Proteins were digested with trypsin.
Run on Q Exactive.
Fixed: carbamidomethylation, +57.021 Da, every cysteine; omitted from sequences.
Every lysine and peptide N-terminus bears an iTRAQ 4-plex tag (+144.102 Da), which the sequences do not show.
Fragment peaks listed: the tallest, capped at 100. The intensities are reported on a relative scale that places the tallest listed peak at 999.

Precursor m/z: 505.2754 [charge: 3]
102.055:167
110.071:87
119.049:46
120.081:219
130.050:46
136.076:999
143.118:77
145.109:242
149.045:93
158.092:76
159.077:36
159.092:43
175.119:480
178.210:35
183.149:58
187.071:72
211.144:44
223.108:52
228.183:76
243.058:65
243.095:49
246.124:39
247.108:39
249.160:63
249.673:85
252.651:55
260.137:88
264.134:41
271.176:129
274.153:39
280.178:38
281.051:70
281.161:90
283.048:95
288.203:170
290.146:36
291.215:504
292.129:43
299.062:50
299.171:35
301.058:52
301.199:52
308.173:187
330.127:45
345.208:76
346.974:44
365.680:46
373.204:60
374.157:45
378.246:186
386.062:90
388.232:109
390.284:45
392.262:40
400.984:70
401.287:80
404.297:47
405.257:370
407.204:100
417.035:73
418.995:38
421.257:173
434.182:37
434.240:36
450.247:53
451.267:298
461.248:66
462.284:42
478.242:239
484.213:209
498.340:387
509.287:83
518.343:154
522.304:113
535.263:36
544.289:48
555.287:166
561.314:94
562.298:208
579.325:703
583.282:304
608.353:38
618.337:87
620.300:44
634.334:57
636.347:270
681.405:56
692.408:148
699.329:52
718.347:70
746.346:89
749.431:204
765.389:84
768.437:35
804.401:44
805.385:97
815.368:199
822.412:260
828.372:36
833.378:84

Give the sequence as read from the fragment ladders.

Given a precursor m/z of 505.2754 and a charge of 3+, the neutral mass equals 1512.804 Da.

y ladder as read from the C-terminus, with water plus a proton (19.018) as the base:
y1 175.119: +156.101 = R
y2 288.203: +113.084 = L/I
y3 451.267: +163.064 = Y
y4 579.325: +128.058 = Q
y5 692.408: +113.083 = L/I
y6 749.431: +57.023 = G
Gap between the last y ion and the whole peptide (MH+): 764.38 = residues not identified by this step

The b ladder begins at 1.007 (a proton) and is read from the N-terminus:
b1 308.173: +307.166 = Y with the terminal +144.10
b2 421.257: +113.084 = L/I
b3 522.304: +101.047 = T
b4 636.347: +114.043 = N
b5 765.389: +129.042 = E
b6 822.412: +57.023 = G

Peptide: YLTNEGIQYLR | calculated mass: 1512.806 Da. The mass differences alone cannot distinguish L from I.

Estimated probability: 99%
Annotated peaks:
- immonium E, 102.055
- immonium Y, 136.076
- cleaved tag, 145.109
- y1-NH3, 158.092
- y1, 175.119
- y2-NH3, 271.176
- a1, 280.178
- y2, 288.203
- int(GIQ), 299.171
- b1, 308.173
- b2, 421.257
- y3-NH3, 434.240
- y3, 451.267
- b3, 522.304
- y4-H2O, 561.314
- y4-NH3, 562.298
- y4, 579.325
- a4, 608.353
- b4-H2O, 618.337
- b4, 636.347
- y5, 692.408
- y6, 749.431
- b5, 765.389
- b6-H2O, 804.401
- b6-NH3, 805.385
- b6, 822.412